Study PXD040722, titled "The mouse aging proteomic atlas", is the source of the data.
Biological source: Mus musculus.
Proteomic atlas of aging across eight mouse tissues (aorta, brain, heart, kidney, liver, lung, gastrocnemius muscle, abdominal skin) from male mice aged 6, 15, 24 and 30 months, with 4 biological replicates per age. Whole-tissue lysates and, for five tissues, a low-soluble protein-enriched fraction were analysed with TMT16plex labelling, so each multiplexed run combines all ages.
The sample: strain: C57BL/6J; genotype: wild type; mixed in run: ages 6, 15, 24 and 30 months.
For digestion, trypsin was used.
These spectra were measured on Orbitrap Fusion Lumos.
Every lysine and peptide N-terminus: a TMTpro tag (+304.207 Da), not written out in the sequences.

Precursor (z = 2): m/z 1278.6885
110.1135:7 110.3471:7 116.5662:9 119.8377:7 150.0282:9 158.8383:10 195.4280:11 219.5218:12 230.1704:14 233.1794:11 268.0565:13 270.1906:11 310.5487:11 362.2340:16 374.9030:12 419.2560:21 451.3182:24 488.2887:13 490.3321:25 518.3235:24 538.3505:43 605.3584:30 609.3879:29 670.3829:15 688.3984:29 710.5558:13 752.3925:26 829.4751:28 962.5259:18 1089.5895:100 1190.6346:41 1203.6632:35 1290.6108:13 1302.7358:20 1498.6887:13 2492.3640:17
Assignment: GGVSM(ox)PLSFAVTPYGYASK
Confidence: very strong, 99%
Next best: none
Modified residues: oxidation on M5; Elemental formula: C105[13C]14H184N22[15N]4O33S; Monoisotopic mass: 2555.3591 Da; From protein: Myomesin-1 (Myom1, Q62234); Location: 364-382; Protein's organism: Mus musculus; Observed mass: 2555.362 Da; Order taken from the database: P6-L7, S8-V11, P13-Y14, G15-Y16
Peaks accounted for: 362.2340 is b1 | 419.2560 is b2 | 451.3182 is y1 | 490.3321 is a3 | 518.3235 is b3 | 538.3505 is y2 | 605.3584 is b4 | 609.3879 is y3 | 752.3925 is b5 | 829.4751 is y5 | 962.5259 is b7 | 1089.5895 is y7 | 1190.6346 is y8 | 1203.6632 is b10-CH4SO | 1302.7358 is b11-CH4SO